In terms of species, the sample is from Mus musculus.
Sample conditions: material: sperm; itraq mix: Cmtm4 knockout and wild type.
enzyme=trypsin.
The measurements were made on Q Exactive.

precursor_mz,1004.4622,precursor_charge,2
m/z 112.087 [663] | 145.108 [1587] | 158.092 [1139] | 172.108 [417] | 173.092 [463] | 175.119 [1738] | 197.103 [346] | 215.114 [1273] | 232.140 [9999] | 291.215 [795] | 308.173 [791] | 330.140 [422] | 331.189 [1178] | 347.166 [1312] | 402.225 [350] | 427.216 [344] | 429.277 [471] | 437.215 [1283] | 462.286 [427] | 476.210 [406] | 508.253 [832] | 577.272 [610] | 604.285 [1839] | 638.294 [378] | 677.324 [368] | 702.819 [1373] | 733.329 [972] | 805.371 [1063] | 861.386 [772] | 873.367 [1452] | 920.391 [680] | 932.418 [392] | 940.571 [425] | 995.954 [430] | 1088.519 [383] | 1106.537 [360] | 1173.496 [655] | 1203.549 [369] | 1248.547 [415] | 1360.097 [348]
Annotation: 112.087: immonium R-17; 145.108: tag ion; 158.092: y1-17; 175.119: y1; 215.114: y2-17; 232.140: y2; 330.140: y3-17; 331.189: b1; 347.166: y3; 402.225: b2; 476.210: y4; 604.285: b4; 638.294: y11^2; 702.819: y12^2; 733.329: b5; 805.371: y7; 861.386: b6; 920.391: y8; 932.418: b7; 995.954: p-17^2; 1088.519: b8; 1203.549: b9
Ranking:
1. [iTRAQ4plex]-WASDEQARDEVTEDGR (99%)
Formula: C79[13C]3H126N25[15N]O33
Precursor mass error: +2.3 ppm
Bonds covered: 12 of 15
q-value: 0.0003
From protein: Testis-expressed protein 54 (Tex54, G3UW99)
Measured neutral mass: 2006.910 Da
Order taken from the database: S3-D4, E10-T12